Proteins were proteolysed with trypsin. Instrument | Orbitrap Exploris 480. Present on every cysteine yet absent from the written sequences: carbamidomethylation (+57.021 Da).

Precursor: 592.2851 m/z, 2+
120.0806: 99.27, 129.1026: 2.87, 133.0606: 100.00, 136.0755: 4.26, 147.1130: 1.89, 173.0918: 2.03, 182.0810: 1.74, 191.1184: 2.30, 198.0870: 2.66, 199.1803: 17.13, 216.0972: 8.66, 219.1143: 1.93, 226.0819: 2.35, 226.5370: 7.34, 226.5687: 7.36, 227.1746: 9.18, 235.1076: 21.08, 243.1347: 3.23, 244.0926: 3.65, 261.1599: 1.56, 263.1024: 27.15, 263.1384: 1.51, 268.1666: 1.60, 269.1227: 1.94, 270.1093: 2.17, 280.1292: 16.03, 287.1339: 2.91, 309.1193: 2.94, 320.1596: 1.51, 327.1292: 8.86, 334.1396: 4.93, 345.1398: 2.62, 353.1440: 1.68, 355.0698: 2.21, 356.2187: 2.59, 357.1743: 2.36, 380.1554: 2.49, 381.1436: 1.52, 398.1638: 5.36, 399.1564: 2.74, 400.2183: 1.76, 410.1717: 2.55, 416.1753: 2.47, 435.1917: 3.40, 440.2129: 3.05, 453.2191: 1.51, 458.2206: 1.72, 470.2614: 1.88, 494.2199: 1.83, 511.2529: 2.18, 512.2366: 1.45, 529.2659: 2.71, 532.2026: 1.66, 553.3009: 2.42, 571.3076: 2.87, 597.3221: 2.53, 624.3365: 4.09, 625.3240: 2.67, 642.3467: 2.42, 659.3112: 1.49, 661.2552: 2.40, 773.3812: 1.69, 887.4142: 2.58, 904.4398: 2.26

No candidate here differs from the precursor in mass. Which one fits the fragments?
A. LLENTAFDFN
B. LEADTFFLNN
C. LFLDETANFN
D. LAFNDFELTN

Answer: A
Matched b and y ions: 8 for A, 2 for B, 4 for C and 1 for D.

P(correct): 99%
Fragment assignments: y1 133.0606; y2 280.1292; b2 227.1746; b3 356.2187; b4 470.2614; b5 571.3076; b6 642.3467; b8 904.4398; y2-17 263.1024; b5-18 553.3009; b6-18 624.3365; b6-17 625.3240; b8-17 887.4142; a2 199.1803; int TA 173.0918; int AF-28 191.1184; int NT-18 198.0870; int NT 216.0972; int AF 219.1143; int EN-18 226.0819; int LE 243.1347; int EN 244.0926; int NTA-18 269.1227; int NTA 287.1339; int TAF 320.1596; int ENT-18 327.1292; int AFD 334.1396; int ENT 345.1398; int LEN 357.1743; int FDF 410.1717; int ENTA 416.1753; int LENT 458.2206; immonium F 120.0806